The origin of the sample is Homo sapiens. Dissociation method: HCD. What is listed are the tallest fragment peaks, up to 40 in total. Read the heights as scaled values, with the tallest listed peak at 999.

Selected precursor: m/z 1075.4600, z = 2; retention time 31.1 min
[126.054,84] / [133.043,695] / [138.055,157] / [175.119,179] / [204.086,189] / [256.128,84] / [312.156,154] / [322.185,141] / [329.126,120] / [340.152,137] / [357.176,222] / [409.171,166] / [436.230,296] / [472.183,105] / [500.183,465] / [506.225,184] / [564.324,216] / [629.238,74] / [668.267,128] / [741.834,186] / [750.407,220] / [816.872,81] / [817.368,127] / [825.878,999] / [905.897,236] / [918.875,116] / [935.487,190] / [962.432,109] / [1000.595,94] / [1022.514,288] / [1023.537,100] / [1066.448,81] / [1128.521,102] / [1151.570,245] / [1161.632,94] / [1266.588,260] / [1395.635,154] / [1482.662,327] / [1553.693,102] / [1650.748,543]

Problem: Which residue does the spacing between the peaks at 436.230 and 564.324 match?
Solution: Subtraction gives 128.094, which matches the residue mass of lysine (K) (128.095).

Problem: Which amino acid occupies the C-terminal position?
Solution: R = arginine.

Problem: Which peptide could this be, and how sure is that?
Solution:
* [Gln->pyro-Glu]-QDIC[Carbamidomethyl]PASEDESGQWKNFR [probable, 90%]

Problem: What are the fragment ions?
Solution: 133.04 immonium C(cam), 175.12 y1, 256.13 internal PAS, 312.16 a3, 322.19 y2, 329.13 internal C[Carbamidomethyl]PA, 340.15 b3, 436.23 y3, 472.18 a4, 500.18 b4, 564.32 y4, 629.24 internal PASEDE, 668.27 b6, 741.83 y12²⁺, 750.41 y5, 816.87 y14-H2O²⁺, 817.37 y14-NH3²⁺, 825.88 y14²⁺, 905.90 y15²⁺, 935.49 y7, 962.43 y16²⁺, 1022.51 y8, 1066.45 precursor-H2O²⁺, 1151.57 y9, 1266.59 y10, 1395.64 y11, 1482.66 y12, 1553.69 y13, 1650.75 y14